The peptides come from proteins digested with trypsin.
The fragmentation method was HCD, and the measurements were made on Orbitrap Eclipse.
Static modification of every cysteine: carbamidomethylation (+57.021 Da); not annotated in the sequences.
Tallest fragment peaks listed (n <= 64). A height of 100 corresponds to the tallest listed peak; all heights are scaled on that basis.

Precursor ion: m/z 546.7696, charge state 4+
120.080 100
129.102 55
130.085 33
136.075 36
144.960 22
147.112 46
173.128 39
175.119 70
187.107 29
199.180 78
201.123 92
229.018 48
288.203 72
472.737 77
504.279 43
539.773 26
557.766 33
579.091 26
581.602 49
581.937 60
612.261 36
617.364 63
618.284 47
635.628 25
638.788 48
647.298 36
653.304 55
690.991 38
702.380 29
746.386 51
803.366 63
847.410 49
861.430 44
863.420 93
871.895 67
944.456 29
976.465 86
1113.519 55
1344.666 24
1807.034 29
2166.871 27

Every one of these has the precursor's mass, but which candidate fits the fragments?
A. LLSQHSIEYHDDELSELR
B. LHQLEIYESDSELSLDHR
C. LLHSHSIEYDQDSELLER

Best fit: A

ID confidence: confident, 99%
Annotation:
mz,ion
175.12,y1
288.20,y2
504.28,y4
617.36,y5
861.43,y7
976.47,y8
1113.52,y9
638.79,y10++
803.37,y13++
871.90,y14++
581.60,y14+++
653.30,y16+++
690.99,y17+++
199.18,a2
173.13,internal LS-CO
201.12,internal LS
136.08,imm. Y
581.94,y14+++ M+1